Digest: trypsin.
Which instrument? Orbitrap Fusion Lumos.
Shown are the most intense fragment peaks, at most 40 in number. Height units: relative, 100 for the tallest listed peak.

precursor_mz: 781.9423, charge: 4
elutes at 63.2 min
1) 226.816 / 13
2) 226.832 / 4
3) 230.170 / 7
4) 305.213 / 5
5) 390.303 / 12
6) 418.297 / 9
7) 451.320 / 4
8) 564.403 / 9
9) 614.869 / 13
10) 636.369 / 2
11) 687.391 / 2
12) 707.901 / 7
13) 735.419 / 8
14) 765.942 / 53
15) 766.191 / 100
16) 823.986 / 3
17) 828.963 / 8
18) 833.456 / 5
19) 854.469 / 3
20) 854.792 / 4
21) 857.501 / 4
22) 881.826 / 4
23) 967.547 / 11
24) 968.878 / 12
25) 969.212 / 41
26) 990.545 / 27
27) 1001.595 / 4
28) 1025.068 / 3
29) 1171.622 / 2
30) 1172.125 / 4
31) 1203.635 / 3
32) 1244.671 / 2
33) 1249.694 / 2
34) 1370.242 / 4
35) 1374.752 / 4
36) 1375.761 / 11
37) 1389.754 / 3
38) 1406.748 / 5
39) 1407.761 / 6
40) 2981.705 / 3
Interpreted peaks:
305.213: whole tag
390.303: a1
418.297: b1
451.320: y1
564.403: y2
614.869: y8++
636.369: b3
707.901: y10++
735.419: y14+++
765.942: p-CH4SO++++
766.191: p-CH4SO++++ isotope
828.963: y12++
857.501: b6-CH4SO
1001.595: y6
Top candidate: [TMTpro]-IM[Oxidation]AGIDK[TMTpro]DIEGEARPQPDIK[TMTpro]
Certainty: 90%
Formula: C118[13C]21H233N29[15N]6O42S | Error: -0.6 ppm | Bonds covered: 9 of 19 | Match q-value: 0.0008 | Order not shown by the fragments: M2-A3, G4-D6, K7-D8, I9-E10, G11-E12, A13-R14, P15-D18